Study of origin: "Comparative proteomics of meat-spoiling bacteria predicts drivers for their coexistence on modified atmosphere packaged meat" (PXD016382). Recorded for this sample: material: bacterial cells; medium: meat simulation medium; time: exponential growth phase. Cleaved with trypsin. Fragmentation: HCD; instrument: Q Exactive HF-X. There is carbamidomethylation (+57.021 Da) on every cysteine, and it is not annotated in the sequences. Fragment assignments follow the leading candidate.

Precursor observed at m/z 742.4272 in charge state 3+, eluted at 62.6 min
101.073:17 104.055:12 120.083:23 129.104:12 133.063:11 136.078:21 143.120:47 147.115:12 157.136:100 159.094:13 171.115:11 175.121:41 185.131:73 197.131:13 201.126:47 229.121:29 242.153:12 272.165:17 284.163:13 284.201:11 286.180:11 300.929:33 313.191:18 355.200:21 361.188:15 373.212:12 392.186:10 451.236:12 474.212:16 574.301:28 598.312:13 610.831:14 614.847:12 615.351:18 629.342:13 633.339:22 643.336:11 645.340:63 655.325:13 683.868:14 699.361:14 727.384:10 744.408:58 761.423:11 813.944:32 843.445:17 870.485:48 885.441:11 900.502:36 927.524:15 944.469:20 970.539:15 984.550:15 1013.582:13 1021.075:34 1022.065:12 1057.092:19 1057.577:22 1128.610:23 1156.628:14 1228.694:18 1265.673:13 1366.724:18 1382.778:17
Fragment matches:
- y1, 175.121
- y3, 361.188
- y5, 574.301
- y6, 645.340
- y7, 744.408
- y9, 900.502
- y10, 1013.582
- y11, 1128.610
- y12, 1265.673
- y12^2, 633.339
- y13, 1366.724
- y13^2, 683.868
- y15^2, 813.944
- y16^2, 870.485
- y18^2, 970.539
- y19^2, 1021.075
- b2, 185.131
- b3, 286.180
- b4, 373.212
- b13, 1382.778
- y7-NH3, 727.384
- b4-H2O, 355.200
- a2, 157.136
- internal LG-CO, 143.120
- internal LG, 171.115
- internal SI, 201.126
- internal DL, 229.121
- imm(F), 120.083
Interpretation: IATSIIFITHDLGVVANVADR
Chance of being right: 0.99
Other possibilities: none close
Monoisotopic mass: 2224.2216 Da | Measured neutral mass: 2224.260 Da